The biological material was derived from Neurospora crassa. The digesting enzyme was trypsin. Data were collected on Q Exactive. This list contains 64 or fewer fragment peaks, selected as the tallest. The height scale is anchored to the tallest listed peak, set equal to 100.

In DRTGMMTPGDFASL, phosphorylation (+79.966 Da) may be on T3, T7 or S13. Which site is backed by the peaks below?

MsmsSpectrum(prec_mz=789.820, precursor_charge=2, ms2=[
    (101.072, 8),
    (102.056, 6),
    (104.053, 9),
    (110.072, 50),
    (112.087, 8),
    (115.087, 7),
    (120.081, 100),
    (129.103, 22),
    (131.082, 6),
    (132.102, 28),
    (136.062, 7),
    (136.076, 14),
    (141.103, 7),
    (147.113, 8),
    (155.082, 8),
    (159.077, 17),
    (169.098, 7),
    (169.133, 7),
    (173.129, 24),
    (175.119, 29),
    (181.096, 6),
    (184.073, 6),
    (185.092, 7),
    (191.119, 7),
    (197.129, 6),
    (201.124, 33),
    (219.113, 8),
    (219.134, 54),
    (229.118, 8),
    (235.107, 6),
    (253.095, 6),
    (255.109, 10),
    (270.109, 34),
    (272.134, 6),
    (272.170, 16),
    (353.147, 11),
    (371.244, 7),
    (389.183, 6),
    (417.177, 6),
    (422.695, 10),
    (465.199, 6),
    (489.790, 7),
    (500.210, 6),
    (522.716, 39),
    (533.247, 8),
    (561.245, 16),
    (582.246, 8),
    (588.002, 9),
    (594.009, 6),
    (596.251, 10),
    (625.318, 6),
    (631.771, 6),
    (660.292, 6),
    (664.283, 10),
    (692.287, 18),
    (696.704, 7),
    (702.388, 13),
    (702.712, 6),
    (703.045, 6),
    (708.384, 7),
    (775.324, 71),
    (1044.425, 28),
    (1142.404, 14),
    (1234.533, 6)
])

T7 fits b5 at 561.245 and b6 at 692.287; the alternative, T3, fails to. A modification at T7 accounts for y2 at 219.134 and b10 at 1142.404, whereas one at S13 does not. DRTGMMT(+79.97)PGDFASL, with T7 as the site.

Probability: 0.99
Peaks accounted for:
* 132.102 = y1
* 219.134 = y2
* 272.134 = b2
* 561.245 = b5
* 692.287 = b6
* 1142.404 = b10
* 201.124 = y2-H2O
* 255.109 = b2-NH3
* 775.324 = b7-H3PO4
* 465.199 = b9-H3PO4 2+
* 1044.425 = b10-H3PO4
* 522.716 = b10-H3PO4 2+
* 596.251 = b11-H3PO4 2+
* 631.771 = b12-H3PO4 2+
* 533.247 = a5
* 131.082 = internal-TG-CO
* 155.082 = internal-PG
* 159.077 = internal-TG
* 191.119 = internal-FA-CO
* 219.113 = internal-FA
* 270.109 = internal-PGD
* 417.177 = internal-PGDF
* 104.053 = imm M
* 112.087 = imm R-NH3
* 120.081 = imm F